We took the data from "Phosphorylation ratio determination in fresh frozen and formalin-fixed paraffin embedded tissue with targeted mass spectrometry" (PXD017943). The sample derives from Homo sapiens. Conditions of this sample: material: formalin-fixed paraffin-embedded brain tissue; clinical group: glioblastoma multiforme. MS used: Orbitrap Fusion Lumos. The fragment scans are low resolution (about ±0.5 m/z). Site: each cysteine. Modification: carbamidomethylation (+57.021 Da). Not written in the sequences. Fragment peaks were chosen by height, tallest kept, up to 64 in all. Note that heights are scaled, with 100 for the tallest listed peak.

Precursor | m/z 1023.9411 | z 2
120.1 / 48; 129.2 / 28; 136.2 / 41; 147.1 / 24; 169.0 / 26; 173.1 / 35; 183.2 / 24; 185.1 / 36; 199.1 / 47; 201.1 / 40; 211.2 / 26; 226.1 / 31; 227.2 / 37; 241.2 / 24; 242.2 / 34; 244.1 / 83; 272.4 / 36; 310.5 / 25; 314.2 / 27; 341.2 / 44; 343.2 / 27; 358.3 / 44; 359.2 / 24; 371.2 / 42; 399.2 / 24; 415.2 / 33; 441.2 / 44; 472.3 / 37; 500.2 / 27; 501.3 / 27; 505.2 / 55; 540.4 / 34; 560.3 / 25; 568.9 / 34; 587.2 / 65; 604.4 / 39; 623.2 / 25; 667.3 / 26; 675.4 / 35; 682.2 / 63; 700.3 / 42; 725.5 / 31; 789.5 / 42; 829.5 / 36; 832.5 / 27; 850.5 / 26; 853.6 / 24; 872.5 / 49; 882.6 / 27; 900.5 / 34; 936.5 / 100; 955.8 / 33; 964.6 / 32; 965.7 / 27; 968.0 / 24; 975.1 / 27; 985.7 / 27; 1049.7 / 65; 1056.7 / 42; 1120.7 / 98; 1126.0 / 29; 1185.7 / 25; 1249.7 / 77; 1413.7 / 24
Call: GDS(ph)ETDLEALFNAVM(ox)NPK (75%); GDSET(ph)DLEALFNAVM(ox)NPK (20%)
The site of the modification is ambiguous.
Protein: Transcriptional coactivator YAP1 (YAP1, P46937); Protein positions: 59-76; Protein's organism: Homo sapiens; Measured neutral mass: 2045.868 Da
Peak assignments under the best match:
120.1,imm. F
129.2,y1-H2O
147.1,y1
173.1,b2
242.2,b3-H3PO4
244.1,y2
358.3,y3
371.2,b4-H3PO4
441.2,a4
472.3,b5-H3PO4
505.2,y4
587.2,b6-H3PO4
604.4,y5
667.3,b6-H2O
675.4,y6
682.2,y12++
700.3,b7-H3PO4
789.5,y7
829.5,b8-H3PO4
936.5,y8
975.1,prec-H3PO4++
1049.7,y9
1120.7,y10
1249.7,y11